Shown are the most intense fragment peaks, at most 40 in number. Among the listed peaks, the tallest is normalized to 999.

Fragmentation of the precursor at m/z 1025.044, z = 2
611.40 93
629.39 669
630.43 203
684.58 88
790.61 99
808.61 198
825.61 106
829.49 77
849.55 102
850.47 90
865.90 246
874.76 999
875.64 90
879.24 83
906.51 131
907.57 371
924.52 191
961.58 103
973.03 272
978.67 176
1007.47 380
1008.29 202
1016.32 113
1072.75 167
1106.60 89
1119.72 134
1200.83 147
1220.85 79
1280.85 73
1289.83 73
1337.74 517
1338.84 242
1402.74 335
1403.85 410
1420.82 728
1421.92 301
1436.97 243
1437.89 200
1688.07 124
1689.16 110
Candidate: MGIPTIVHEQNSLPGITNK (almost certain, 99%)
Molecular formula: C89H149N25O28S; Calculated monoisotopic mass: 2048.0725 Da; Intensity explained: 67%; Bond coverage: 9 of 18; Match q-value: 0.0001; Taxon: Bacillus subtilis; Precursor neutral mass: 2048.073 Da
Assigned peaks: 629.39 y6, 630.43 y6 isotope, 684.58 a7, 829.49 y8, 849.55 b8, 874.76 y16²⁺, 978.67 b9, 1016.32 precursor-H2O²⁺, 1106.60 b10, 1200.83 y11, 1220.85 b11, 1289.83 b12-H2O, 1337.74 y12, 1338.84 y12 isotope, 1402.74 b13-H2O, 1403.85 b13-NH3, 1420.82 b13, 1421.92 b13 isotope, 1436.97 y13, 1437.89 y13 isotope, 1688.07 b16, 1689.16 b16 isotope

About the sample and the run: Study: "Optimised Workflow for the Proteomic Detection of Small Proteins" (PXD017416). Origin (species): Bacillus subtilis subsp. subtilis str. 168. Sample details: strain: 168 trp+; material: cells; extract: trypsin digest; method: LTQ Orbitrap Elite, CID. The digesting enzyme was trypsin. These are CID spectra. Expect fragment mass errors of up to 0.5 m/z.